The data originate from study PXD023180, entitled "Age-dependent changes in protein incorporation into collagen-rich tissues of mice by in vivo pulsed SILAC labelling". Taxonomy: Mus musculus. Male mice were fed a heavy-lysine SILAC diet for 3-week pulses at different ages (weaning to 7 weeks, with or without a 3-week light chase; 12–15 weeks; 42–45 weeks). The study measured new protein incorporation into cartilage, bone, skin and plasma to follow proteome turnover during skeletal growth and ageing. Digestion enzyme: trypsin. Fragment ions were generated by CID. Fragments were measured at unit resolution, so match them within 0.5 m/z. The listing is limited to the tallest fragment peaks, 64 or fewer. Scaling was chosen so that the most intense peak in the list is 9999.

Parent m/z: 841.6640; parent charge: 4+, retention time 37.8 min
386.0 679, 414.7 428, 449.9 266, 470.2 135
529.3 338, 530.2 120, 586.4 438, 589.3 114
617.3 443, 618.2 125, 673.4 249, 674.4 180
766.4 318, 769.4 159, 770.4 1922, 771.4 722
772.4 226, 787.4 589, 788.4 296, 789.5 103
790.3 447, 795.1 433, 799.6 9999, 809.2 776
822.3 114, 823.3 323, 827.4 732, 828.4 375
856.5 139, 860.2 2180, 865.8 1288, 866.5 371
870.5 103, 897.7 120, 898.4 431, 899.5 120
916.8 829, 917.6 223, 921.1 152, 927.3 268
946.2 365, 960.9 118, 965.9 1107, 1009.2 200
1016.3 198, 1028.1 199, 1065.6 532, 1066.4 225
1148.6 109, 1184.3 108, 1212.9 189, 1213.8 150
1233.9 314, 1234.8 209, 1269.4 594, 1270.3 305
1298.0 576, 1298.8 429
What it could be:
1) GLP(ox)GEFGLP(ox)GP(ox)AGPRGERGTP(ox)GESGAAGPSGPIGSR (less likely, 15%)
2) GLP(ox)GEFGLP(ox)GPAGP(ox)RGERGTP(ox)GESGAAGPSGPIGSR (less likely, 15%)
Too few site-determining ions to place the modification firmly.
Assignments for the first candidate:
386.0 679 <n/a>, 414.7 428 <n/a>, 449.9 266 <y10++>, 470.2 135 <b5+>
529.3 338 <y5+>, 530.2 120 <y5+ isotope>, 586.4 438 <y6+>, 589.3 114 <n/a>
617.3 443 <b6+>, 618.2 125 <b6+ isotope>, 673.4 249 <y7+>, 674.4 180 <n/a>
766.4 318 <n/a>, 769.4 159 <n/a>, 770.4 1922 <y8+>, 771.4 722 <y8+ isotope>
772.4 226 <n/a>, 787.4 589 <b8+>, 788.4 296 <b8+ isotope>, 789.5 103 <n/a>
790.3 447 <n/a>, 795.1 433 <n/a>, 799.6 9999 <n/a>, 809.2 776 <n/a>
822.3 114 <n/a>, 823.3 323 <n/a>, 827.4 732 <y9+>, 828.4 375 <y9+ isotope>
856.5 139 <n/a>, 860.2 2180 <n/a>, 865.8 1288 <b28+++>, 866.5 371 <n/a>
870.5 103 <n/a>, 897.7 120 <n/a>, 898.4 431 <y10+>, 899.5 120 <y10+ isotope>
916.8 829 <y30+++ or b19-H2O++>, 917.6 223 <n/a>, 921.1 152 <n/a>, 927.3 268 <n/a>
946.2 365 <n/a>, 960.9 118 <n/a>, 965.9 1107 <y31+++>, 1009.2 200 <n/a>
1016.3 198 <n/a>, 1028.1 199 <n/a>, 1065.6 532 <n/a>, 1066.4 225 <n/a>
1148.6 109 <n/a>, 1184.3 108 <n/a>, 1212.9 189 <n/a>, 1213.8 150 <n/a>
1233.9 314 <n/a>, 1234.8 209 <n/a>, 1269.4 594 <n/a>, 1270.3 305 <n/a>
1298.0 576 <n/a>, 1298.8 429 <n/a>